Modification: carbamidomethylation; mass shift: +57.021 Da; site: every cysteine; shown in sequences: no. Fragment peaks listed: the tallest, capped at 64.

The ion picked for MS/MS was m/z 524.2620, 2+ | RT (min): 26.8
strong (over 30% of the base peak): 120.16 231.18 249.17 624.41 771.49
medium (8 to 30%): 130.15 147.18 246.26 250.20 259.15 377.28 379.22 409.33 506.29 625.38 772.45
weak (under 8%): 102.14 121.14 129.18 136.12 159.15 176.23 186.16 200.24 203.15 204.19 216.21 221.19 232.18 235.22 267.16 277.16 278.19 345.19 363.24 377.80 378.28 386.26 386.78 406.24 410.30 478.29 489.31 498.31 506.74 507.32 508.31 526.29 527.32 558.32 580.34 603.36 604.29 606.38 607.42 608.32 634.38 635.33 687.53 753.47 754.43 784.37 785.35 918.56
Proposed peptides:
1. EFFTNYVK: 99%
Modifications: none | Monoisotopic mass: 1046.5073 Da | Mass error: +2.1 ppm | Explained intensity: 68% | Bond coverage: 6 of 7 | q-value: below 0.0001 | Protein's organism: Nitrosopumilus maritimus | Measured neutral mass: 1046.509 Da | Order not shown by the fragments: T4-N5
Fragment matches:
y1: 147.18
y2: 246.26
y3: 409.33
y5: 624.41
y6: 771.49
y6 2+: 386.26
y7: 918.56
b2: 277.16
y1-H2O: 129.18
y1-NH3: 130.15
y4-NH3: 506.29
y5-H2O: 606.38
y5-NH3: 607.42
y6-H2O: 753.47
y6-H2O 2+: 377.28
b2-H2O: 259.15
b3-H2O: 406.24
b6-H2O: 784.37
a1: 102.14
a2: 249.17
imm(F): 120.16
imm(Y): 136.12
y3 M+1: 410.30
y5-NH3 M+1: 608.32
y5 M+1: 625.38
y6 M+1: 772.45

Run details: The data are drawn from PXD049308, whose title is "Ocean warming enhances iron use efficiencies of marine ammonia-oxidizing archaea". The sample originates from Nitrosopumilus maritimus SCM1. Experimental condition: strain: SCM1; material: whole cells; medium: trace metal clean medium with 1 mM ammonia. The digest was prepared with trypsin. MS used: Orbitrap Fusion. Fragment m/z values are accurate only to about 0.5.